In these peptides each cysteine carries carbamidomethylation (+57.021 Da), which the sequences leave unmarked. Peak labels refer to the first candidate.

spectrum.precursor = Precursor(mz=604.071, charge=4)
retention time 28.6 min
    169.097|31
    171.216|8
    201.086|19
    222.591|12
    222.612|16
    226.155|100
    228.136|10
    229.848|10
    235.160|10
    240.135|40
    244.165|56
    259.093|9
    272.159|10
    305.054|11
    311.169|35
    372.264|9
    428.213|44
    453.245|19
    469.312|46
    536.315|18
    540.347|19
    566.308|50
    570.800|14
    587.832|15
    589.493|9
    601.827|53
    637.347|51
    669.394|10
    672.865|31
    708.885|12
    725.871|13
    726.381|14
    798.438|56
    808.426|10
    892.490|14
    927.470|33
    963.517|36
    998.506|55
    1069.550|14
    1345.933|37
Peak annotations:
y2 244.165
y3 372.264
y4 469.312
y4(2+) 235.160
y5 540.347
y6 669.394
y7 798.438
y8 927.470
y9 998.506
y10 1069.550
y11(2+) 570.800
y15(2+) 725.871
b2 228.136
b4 428.213
b9 892.490
b10 963.517
b12(2+) 566.308
b13(2+) 601.827
b14(2+) 637.347
b15(2+) 672.865
b18(2+) 808.426
y2-H2O 226.155
int(AP) 169.097
int(AE) 201.086
int(PAA) 240.135
int(EE) 259.093
int(PAAA) 311.169
int(PAAAAA) 453.245
int(PKPAAA) 536.315
Proposed peptides:
* (fo)-KAEAPKPAAAPAAAAAAEEEAPKPK - probable
PTMs: formylation on the N-terminus | Chemical formula: C106H173N29O35 | Monoisotopic mass: 2412.2649 Da | Matched intensity: 85% | Precursor neutral mass: 2412.255 Da

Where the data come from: The sample originates from Sordaria macrospora. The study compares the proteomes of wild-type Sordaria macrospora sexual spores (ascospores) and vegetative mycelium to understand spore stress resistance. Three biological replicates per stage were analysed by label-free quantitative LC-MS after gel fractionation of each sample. The sample: genotype: wild type; medium: SWG medium. The digesting enzyme was trypsin. The instrument in this experiment was Q Exactive HF; ions were fragmented by HCD.